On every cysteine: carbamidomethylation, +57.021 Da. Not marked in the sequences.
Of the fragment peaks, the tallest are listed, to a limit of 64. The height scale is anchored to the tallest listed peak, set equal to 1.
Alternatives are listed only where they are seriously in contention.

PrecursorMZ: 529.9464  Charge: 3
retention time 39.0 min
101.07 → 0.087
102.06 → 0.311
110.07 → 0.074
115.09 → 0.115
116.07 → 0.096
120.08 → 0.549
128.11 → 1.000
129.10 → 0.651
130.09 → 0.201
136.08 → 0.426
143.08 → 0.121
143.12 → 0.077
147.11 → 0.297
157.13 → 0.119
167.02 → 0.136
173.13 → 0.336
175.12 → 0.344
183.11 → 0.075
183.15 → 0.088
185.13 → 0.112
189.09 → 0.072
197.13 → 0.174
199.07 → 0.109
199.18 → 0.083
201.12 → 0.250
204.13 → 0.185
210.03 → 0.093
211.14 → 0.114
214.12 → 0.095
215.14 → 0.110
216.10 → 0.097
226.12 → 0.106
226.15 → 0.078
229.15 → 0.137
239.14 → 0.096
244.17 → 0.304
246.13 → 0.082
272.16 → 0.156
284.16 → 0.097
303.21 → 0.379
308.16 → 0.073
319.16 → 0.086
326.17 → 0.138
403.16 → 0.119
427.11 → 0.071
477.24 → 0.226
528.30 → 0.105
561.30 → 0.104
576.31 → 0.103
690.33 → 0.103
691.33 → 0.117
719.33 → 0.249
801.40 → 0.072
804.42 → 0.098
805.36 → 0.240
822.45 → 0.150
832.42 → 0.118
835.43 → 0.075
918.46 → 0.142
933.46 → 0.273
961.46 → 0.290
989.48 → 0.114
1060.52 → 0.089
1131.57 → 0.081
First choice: [Acetyl]-LTSLAAALDENKDGK
Match confidence: 99%
Modifications: acetylation on the N-terminus | Monoisotopic mass: 1586.8152 Da | Mass error: +1.4 ppm | Explained intensity: 38% | Backbone bonds with an ion: 10 of 14 | Taxon: Homo sapiens
Interpreted peaks:
Imm-E: 102.06
a1: 128.11
y1-H2O: 129.10
y1-NH3: 130.09
y1: 147.11
y2: 204.13
int AAA: 214.12
a2: 229.15
b2-H2O: 239.14
int SLA: 272.16
y3: 319.16
b3-H2O: 326.17
b5: 528.30
y5: 561.30
y6: 690.33
y7: 805.36
y8: 918.46
y9: 989.48
y10: 1060.52
y11: 1131.57

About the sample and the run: The analysed material came from Homo sapiens. Sample details: material: ejaculated spermatozoa. The proteins underwent trypsin digestion. Fragmentation by HCD.